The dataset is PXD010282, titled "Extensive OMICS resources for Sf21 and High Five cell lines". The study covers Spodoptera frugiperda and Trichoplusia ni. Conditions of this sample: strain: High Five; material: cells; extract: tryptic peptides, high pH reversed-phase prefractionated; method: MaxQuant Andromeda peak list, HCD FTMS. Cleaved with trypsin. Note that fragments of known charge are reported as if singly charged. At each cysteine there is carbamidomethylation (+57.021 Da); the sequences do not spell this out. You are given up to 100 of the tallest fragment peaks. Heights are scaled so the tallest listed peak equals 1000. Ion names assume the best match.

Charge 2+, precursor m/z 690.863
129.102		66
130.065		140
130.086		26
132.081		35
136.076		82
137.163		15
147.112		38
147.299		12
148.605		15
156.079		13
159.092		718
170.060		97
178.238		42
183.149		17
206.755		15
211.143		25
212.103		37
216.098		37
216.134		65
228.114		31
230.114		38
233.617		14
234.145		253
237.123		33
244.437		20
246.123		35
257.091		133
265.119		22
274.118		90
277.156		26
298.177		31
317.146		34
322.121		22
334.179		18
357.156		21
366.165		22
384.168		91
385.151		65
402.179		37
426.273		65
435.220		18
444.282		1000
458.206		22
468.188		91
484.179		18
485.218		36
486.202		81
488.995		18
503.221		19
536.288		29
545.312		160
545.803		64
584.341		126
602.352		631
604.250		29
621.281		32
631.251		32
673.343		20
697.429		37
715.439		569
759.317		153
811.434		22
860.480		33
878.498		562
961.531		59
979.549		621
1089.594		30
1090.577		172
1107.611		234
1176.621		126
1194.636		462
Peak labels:
ion	m/z
y1+	147.112
y2+	234.145
y4+	444.282
y6+	602.352
y7+	715.439
y8+	878.498
y9+	979.549
y10+	1107.611
y11+	1194.636
b2+	274.118
b3+	402.179
b4+	503.221
y1-H2O+	129.102
y1-NH3+	130.086
y2-H2O+	216.134
y4-H2O+	426.273
y6-H2O+	584.341
y7-H2O+	697.429
y8-H2O+	860.480
y9-H2O+	961.531
y10-H2O+	1089.594
y10-NH3+	1090.577
y10-NH3++	545.803
y11-H2O+	1176.621
b3-H2O+	384.168
b3-NH3+	385.151
b4-H2O+	485.218
b4-NH3+	486.202
a2+	246.123
internal PL-CO	183.149
internal PL	211.143
internal QT-H2O	212.103
internal SQ	216.098
internal QT	230.114
internal TY-CO	237.123
internal TY	265.119
internal YL	277.156
internal PLS	298.177
internal SQT	317.146
internal YLG	334.179
immonium Y	136.076
immonium W	159.092
Peptide call: WSQTYLGTPLSK
Confidence in the match: confident, 99%
Also possible: nothing close
Modified residues: none
Formula: C64H97N15O19
Calculated mass: 1379.7085 Da
Matched intensity: 84%
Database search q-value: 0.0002
Neutral mass: 1379.711 Da
Stretches of unproven order: G7-T8, P9-L10